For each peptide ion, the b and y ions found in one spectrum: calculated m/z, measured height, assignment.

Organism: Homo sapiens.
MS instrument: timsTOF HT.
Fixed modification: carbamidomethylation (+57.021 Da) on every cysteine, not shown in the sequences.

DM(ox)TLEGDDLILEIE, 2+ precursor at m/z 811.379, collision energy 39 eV
<263.070, 100> b2
<778.292, 87> b7
<364.117, 79> b3
<261.145, 65> y2
<503.271, 65> y4
<606.244, 52> b5
<893.319, 49> b8
<390.187, 48> y3
<1006.403, 47> b9
<1119.487, 46> b10
<1232.572, 37> b11
<477.201, 36> b4
<663.265, 36> b6
<616.355, 22> y5

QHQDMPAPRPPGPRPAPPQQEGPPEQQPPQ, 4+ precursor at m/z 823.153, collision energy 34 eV
<266.125, 100> b2
<341.182, 98> y3
<597.299, 75> y5
<469.241, 59> y4
<244.129, 51> y2
<867.436, 51> b16++
<1157.069, 47> b21++
<1028.518, 36> b19++

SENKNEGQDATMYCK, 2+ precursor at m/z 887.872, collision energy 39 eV
<888.359, 100> y7
<702.295, 22> y5
<470.207, 15> y3
<1202.482, 11> y10
<307.143, 10> y2
<601.247, 10> y4
<1174.497, 10> b11
<887.385, 9> b8
<1073.449, 9> b10
<773.332, 8> y6
<702.305, 7> b6
<1002.412, 7> b9
<459.220, 6> b4
<1073.439, 3> y9

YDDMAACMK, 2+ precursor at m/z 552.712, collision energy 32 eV
<711.299, 100> y6
<941.353, 65> y8
<279.098, 62> b2
<580.258, 56> y5
<278.153, 50> y2
<509.221, 38> y4
<394.124, 36> b3
<438.184, 32> y3
<525.165, 19> b4
<826.326, 18> y7
<596.202, 15> b5

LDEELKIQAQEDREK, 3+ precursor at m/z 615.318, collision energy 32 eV
<679.375, 100> y11++
<875.422, 98> y7
<622.833, 83> y10++
<728.383, 74> b6
<432.257, 51> y3
<865.931, 35> y14++
<676.326, 21> y5

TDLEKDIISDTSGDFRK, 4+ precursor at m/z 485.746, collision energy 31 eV
<709.363, 100> y6
<622.331, 91> y5
<450.282, 84> y3
<1012.469, 82> y9
<565.309, 81> y4
<810.410, 49> y7
<925.437, 41> y8

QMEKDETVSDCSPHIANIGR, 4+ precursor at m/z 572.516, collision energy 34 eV
<439.254, 100> y8++
<530.305, 77> y5
<562.785, 48> y10++
<663.815, 47> y12++
<620.299, 46> y11++
<459.267, 41> y4
<632.271, 37> b5
<482.770, 33> y9++
<885.907, 32> y16++
<390.727, 29> y7++
<643.389, 29> y6
<877.500, 29> y8
<780.448, 27> y7
<763.873, 27> y14++
<761.313, 24> b6

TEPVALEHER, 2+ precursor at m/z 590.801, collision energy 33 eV
<231.098, 100> b2
<853.453, 41> y7
<950.505, 37> y8
<683.347, 26> y5
<754.384, 18> y6

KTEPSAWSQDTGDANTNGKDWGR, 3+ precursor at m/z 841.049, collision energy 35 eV
<832.406, 100> y7
<845.371, 89> b16++
<359.193, 58> b3
<861.377, 53> y16++
<614.314, 41> b6
<1081.978, 38> y20++
<718.363, 33> y6
<800.394, 32> b7

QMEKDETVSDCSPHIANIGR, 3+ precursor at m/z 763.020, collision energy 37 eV
<1048.462, 100> b9
<877.500, 96> y8
<822.835, 95> b14++
<524.734, 74> b9++
<949.955, 70> y17++
<1014.476, 59> y18++
<632.271, 57> b5
<439.254, 54> y8++
<643.389, 53> y6
<1056.970, 49> b19++
<663.815, 38> y12++
<620.299, 35> y11++
<562.785, 34> y10++
<761.313, 32> b6
<530.305, 28> y5
<885.907, 19> y16++
<964.532, 16> y9